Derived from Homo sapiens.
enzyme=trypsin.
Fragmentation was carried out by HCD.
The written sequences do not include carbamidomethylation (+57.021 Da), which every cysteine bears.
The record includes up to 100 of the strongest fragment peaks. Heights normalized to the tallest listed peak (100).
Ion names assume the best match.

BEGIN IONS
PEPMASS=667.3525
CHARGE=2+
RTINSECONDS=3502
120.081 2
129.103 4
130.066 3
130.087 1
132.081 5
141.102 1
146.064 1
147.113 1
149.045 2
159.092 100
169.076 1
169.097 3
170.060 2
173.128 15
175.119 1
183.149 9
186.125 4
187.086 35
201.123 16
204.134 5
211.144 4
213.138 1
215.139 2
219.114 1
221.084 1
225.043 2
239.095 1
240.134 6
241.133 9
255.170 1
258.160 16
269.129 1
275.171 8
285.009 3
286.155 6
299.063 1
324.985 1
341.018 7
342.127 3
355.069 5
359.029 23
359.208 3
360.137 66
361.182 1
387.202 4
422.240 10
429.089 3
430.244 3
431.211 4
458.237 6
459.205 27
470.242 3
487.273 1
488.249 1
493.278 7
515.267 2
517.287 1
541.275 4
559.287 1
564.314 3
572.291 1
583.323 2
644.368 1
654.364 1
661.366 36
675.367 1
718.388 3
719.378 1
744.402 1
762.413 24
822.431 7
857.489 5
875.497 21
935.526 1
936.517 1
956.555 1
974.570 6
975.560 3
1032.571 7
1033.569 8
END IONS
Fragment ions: 147.113 [y1 +K] | 204.134 [y2 +G] | 275.171 [y3 +A] | 422.240 [y4 +F] | 493.278 [y5 +A] | 564.314 [y6 +A] | 661.366 [y7 +P] | 762.413 [y8 +T] | 875.497 [y9 +L] | 974.570 [y10 +V] | 360.137 [b2 +[Acetyl]-MW] | 459.205 [b3 +V] | 572.291 [b4 +L] | 129.103 [y1-H2O] | 130.087 [y1-NH3] | 186.125 [y2-H2O] | 744.402 [y8-H2O] | 857.489 [y9-H2O] | 956.555 [y10-H2O] | 342.127 [b2-H2O] | 146.064 [a1] | 431.211 [a3] | 141.102 [internal-PA-CO] | 169.097 [internal-PA] | 215.139 [internal-LT] | 219.114 [internal-AF] | 240.134 [internal-PAA] | 258.160 [internal-WV-CO] | 286.155 [internal-WV] | 387.202 [internal-PAAF] | 458.237 [internal-PAAFA] | 120.081 [immonium F] | 159.092 [immonium W]
ID: [Acetyl]-MWVLTPAAFAGK
Match confidence: confident
Runners-up: none close
Calculated mass: 1332.6900 Da; Precursor error: +0.3 ppm; Share of listed intensity explained: 65%; Backbone bonds with an ion: 10 of 11; Protein: S-adenosylmethionine-dependent nucleotide dehydratase RSAD2 (RSAD2, Q8WXG1); Neutral mass: 1332.690 Da; Residues the ladder does not order: M1-W2